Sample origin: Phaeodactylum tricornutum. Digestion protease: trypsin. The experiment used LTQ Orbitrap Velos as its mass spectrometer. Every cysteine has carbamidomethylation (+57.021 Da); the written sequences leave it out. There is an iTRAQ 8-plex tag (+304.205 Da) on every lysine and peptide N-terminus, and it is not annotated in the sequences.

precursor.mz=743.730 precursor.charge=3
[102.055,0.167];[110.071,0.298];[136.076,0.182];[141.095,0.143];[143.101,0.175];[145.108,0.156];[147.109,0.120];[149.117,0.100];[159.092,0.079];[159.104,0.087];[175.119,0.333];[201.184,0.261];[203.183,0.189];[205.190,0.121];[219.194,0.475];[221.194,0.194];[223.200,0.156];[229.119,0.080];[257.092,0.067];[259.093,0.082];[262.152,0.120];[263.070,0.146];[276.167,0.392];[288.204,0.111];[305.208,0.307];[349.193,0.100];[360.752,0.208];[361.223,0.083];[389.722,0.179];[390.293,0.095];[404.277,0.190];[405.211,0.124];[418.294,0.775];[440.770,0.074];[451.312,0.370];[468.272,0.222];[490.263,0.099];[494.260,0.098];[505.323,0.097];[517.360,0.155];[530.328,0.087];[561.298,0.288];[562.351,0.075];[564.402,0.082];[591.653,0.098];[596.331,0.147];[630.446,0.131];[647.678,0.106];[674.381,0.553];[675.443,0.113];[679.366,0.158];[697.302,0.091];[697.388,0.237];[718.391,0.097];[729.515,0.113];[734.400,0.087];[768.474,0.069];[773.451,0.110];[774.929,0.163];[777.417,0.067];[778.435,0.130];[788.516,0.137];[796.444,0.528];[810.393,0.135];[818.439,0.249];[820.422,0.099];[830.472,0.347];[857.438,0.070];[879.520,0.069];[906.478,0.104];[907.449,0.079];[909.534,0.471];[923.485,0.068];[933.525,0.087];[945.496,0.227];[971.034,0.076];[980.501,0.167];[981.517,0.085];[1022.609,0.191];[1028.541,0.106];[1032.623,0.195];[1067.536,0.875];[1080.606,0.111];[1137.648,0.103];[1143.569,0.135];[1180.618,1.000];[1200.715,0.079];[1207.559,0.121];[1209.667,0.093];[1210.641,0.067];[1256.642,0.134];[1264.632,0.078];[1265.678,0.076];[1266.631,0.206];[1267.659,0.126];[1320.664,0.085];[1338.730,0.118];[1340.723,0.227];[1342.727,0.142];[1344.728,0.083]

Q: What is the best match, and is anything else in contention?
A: YQTVLLDM(ox)DGVLAEVSR [secure]

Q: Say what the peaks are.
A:
  102.055 imm. E
  136.076 imm. Y
  175.119 y1
  262.152 y2
  361.223 y3
  468.272 b1
  490.263 y4
  561.298 y5
  596.331 b2
  674.381 y6
  679.366 b3-18
  697.388 b3
  773.451 y7
  778.435 b4-18
  796.444 b4
  830.472 y8
  909.534 b5
  945.496 y9
  1022.609 b6
  1028.541 y10-64
  1137.648 b7
  1143.569 y11-64
  1207.559 y11
  1256.642 y12-64
  1267.659 b8-17
  1320.664 y12

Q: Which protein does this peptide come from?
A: HAD family hydrolase (PTTT1_LOCUS26798, A0A8J9TE92), residues 8 to 24.

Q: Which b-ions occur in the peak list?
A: b1, b2, b3, b4, b5, b6 and b7.

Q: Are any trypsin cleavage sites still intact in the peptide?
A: Zero missed sites.